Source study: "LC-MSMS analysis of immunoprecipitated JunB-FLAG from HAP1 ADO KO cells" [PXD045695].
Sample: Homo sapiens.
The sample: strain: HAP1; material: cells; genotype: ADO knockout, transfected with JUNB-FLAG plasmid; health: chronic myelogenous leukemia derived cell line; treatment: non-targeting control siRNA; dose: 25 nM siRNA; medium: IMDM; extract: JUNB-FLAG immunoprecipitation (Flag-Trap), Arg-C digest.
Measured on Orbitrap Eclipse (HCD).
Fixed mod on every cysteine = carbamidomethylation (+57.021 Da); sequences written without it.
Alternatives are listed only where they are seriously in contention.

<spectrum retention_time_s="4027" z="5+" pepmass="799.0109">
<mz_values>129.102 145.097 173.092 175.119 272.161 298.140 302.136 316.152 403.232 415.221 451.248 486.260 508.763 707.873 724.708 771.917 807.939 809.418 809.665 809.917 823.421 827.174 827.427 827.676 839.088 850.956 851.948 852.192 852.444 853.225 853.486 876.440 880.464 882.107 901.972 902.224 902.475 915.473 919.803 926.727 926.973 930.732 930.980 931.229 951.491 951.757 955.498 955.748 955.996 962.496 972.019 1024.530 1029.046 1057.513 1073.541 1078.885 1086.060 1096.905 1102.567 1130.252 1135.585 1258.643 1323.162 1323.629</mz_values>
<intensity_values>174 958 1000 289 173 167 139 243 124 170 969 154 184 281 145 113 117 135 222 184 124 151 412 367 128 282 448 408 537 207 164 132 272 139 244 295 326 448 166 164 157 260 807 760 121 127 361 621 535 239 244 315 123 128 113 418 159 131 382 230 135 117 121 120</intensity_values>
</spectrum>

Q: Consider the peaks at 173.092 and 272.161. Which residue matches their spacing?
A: The separation is 99.069, consistent with valine (V) at residue mass 99.068.

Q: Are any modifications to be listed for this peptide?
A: No reportable modification.

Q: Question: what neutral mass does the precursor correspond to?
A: Take the m/z, subtract 1.00728, multiply what remains by 5, and you get 3990.018 Da.

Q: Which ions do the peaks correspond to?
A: a2+ = 145.097, b2+ = 173.092, y1+ = 175.119, b3+ = 272.161, int DSL-H2O = 298.140, int VDS = 302.136, int DSL = 316.152, y3+ = 403.232, int VDSL = 415.221, y7++ = 451.248, y8++ = 508.763, y12++ = 707.873, y13++ = 771.917, y22+++ = 839.088, y15++ = 850.956, y23+++ = 882.107, b17-H2O++ = 901.972, b9-H2O+ = 902.475, y16++ = 915.473, y24+++ = 919.803, y25+++ = 962.496, y17++ = 972.019, y27+++ = 1024.530, y18++ = 1029.046, y28+++ = 1078.885, y19++ = 1086.060, y29+++ = 1102.567, y30+++ = 1135.585

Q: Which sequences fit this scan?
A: TAVDSLVAYSVKIETNENNLESAKGLLDDLRNDLDR 99%

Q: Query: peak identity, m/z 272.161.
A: m/z 272.161 is labelled b3+, which refers to the first 3 residues (TAV), charge 1+.

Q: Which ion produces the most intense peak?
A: The ion observed at m/z 173.092 is b2+. It represents the first 2 residues (TA), charge 1+.